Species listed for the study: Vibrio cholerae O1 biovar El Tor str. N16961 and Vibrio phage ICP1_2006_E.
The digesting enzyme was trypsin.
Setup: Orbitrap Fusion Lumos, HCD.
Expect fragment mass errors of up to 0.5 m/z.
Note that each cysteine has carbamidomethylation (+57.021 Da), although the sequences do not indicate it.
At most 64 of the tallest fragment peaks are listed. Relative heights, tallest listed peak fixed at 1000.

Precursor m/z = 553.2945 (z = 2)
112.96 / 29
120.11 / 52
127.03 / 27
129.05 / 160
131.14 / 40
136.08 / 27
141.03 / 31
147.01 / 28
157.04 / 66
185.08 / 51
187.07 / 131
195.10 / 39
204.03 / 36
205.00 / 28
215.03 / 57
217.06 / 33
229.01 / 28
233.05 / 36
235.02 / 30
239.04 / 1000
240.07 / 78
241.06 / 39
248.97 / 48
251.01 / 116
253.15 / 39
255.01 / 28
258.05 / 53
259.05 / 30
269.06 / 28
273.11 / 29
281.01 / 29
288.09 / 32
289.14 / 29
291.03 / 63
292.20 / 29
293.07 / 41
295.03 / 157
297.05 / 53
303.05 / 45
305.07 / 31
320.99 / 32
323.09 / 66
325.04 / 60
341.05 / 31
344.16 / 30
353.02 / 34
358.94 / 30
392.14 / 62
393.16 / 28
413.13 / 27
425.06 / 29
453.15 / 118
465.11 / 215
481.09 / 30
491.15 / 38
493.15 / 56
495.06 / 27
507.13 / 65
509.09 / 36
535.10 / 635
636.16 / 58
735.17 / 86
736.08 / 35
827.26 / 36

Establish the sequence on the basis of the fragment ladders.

The precursor's neutral mass is 1104.574 Da, given m/z 553.2945 and charge 2+.

Series: y; read from: C-terminus; start: water plus a proton (19.018):
y1 147.01: +127.99 = K/Q
y2 204.03: +57.02 = G
y3 291.03: +87.00 = S
y4 392.14: +101.11 = T
y5 507.13: +114.99 = D
y6 636.16: +129.03 = E
y7 735.17: +99.01 = V
Remainder from the last y ion to MH+: 370.41 = an unread stretch

b ladder from the N-terminus, baseline proton = 1.007:
b ion 157.04: +156.03 = maybe R, or G + V; order not shown
b ion 258.05: +101.01 = T

Joining the ladders at b 258.05 and y 735.17: 113.37 = L/I

Partial sequence: (156.03 Da)TLVEDTSG(K/Q). L is written for L/I.

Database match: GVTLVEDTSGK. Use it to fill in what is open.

156.03 Da is GV, whose residues add up to 156.090.
Whole peptide: calculated 1104.566 Da, measured 1104.574.

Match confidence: confident, 99%
Marked peaks: {"129.05": "a2 or y1-H2O", "147.01": "y1", "157.04": "b2", "187.07": "y2-NH3", "204.03": "y2", "258.05": "b3", "291.03": "y3", "353.02": "b4-H2O", "392.14": "y4", "453.15": "b5-NH3", "507.13": "y5", "636.16": "y6", "735.17": "y7", "736.08": "y7 iso1"}